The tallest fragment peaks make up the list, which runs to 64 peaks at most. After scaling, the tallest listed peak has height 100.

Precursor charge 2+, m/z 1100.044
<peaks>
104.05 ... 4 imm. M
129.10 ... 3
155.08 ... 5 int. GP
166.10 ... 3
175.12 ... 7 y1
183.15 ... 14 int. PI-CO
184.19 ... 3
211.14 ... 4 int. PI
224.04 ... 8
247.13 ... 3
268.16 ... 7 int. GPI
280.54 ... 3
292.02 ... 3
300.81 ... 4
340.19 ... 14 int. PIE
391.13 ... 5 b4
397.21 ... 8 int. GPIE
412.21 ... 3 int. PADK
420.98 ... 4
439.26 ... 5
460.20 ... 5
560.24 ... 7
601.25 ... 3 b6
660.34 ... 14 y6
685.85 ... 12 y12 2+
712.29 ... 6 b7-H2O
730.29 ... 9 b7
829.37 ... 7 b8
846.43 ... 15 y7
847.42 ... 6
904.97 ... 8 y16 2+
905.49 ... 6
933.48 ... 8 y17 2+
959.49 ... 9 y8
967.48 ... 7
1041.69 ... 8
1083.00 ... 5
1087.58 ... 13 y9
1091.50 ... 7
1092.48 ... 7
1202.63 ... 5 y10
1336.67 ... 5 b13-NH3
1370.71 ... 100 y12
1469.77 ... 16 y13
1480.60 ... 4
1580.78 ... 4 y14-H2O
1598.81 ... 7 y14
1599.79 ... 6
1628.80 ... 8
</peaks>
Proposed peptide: DSMGPIEVPADKLWGAQTQR, 99%
Molecular formula: C95H151N27O31S
Calculated monoisotopic mass: 2198.0790 Da
Explained intensity: 73%
Backbone bonds with an ion: 11 of 19
Neutral mass: 2198.073 Da
Residues whose order the peaks leave open: D1-M3, P5-I6, P9-A10, G15-Q19

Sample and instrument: For digestion, trypsin was used. Instrument of acquisition: Q Exactive HF.